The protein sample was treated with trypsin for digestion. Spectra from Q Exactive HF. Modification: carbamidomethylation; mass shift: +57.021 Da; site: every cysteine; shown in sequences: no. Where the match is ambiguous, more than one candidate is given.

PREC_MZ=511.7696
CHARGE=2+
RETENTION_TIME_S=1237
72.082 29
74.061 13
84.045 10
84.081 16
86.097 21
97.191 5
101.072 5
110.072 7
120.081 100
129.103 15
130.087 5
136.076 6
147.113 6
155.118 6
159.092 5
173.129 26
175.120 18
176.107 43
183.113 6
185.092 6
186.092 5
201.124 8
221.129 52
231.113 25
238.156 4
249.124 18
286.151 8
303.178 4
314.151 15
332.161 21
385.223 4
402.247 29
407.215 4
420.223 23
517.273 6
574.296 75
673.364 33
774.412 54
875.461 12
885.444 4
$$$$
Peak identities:
175.120 y1
303.178 y2
402.247 y3
517.273 y4
574.296 y5
673.364 y6
774.412 y7
875.461 y8
249.124 b2
286.151 y2-NH3
385.223 y3-NH3
231.113 b2-H2O
332.161 b3-H2O
221.129 a2
173.129 int TV-CO
183.113 int TV-H2O
201.124 int TV
72.082 immonium V
74.061 immonium T
84.045 immonium Q-NH3
101.072 immonium Q
120.081 immonium F
Top candidate: FTTVGDVQR
Reliability: 99%
Close rivals: -
Modifications: none
Formula: C44H71N13O15
Precursor error: +5.3 ppm
Intensity explained: 74%
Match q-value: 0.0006
Observed mass: 1021.525 Da
Stretches of unproven order: none